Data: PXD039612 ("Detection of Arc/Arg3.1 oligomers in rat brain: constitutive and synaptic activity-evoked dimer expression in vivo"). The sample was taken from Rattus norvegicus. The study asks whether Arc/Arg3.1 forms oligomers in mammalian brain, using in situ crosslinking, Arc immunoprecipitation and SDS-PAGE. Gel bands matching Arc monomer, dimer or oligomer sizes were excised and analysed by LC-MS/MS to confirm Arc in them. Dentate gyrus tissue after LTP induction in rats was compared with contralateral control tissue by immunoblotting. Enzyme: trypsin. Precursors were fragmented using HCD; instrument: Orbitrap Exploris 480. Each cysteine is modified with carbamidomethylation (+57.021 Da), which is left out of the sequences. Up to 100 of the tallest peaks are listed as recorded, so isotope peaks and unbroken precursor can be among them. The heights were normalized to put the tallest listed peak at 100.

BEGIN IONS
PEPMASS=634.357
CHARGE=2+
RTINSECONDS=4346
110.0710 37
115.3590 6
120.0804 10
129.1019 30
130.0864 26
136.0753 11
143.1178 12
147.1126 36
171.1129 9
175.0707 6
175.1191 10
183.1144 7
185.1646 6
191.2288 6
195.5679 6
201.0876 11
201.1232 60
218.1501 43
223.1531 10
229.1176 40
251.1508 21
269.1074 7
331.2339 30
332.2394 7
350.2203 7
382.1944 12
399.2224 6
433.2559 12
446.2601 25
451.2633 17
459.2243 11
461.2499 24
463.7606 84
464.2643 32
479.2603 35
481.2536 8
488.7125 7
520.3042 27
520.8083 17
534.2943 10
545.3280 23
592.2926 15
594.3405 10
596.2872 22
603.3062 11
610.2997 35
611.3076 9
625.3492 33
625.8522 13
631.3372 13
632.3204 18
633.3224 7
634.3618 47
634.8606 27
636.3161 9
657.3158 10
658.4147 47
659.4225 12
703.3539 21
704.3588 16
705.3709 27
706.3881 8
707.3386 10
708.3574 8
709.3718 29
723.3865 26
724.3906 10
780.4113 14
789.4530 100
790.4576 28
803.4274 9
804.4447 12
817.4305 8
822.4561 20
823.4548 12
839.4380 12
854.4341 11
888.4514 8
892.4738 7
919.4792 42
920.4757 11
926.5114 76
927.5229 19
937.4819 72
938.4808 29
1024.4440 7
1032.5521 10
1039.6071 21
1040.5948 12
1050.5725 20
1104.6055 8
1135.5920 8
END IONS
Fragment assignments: Imm-H (110.0710), y1-18 (129.1019), y1-17 (130.0864), y1 (147.1126), a2 (201.1232), y2 (218.1501), internal LH-28 (223.1531), b2 (229.1176), internal LH (251.1508), internal HM (269.1074), y3 (331.2339), y3+i (332.2394), internal VLH (350.2203), internal VDLA (399.2224), y4 (446.2601), a4 (451.2633), internal MLVD (459.2243), b4-18 (461.2499), y8(2+) (463.7606), y8(2+)+i (464.2643), b4 (479.2603), y9(2+) (520.3042), y9(2+)+i (520.8083), y5 (545.3280), b5-18 (592.2926), b5 (610.2997), b5+i (611.3076), prec-18(2+) (625.3492), prec-18(2+)+i (625.8522), prec(2+) (634.3618), prec(2+)+i (634.8606), y6 (658.4147), y6+i (659.4225), b6-18 (705.3709), b6 (723.3865), b6+i (724.3906), y7 (789.4530), y7+i (790.4576), b7-18 (804.4447), b7 (822.4561), b7+i (823.4548), b8-18 (919.4792), b8-18+i (920.4757), y8 (926.5114), y8+i (927.5229), b8 (937.4819), b8+i (938.4808), b9-18 (1032.5521), y9 (1039.6071), b9 (1050.5725)
Best candidate: EVLHMLVDLAK
Confidence in the match: 0.99
Mods: none; Matched intensity: 76%; Organism: Rattus norvegicus; Precursor neutral mass: 1266.699 Da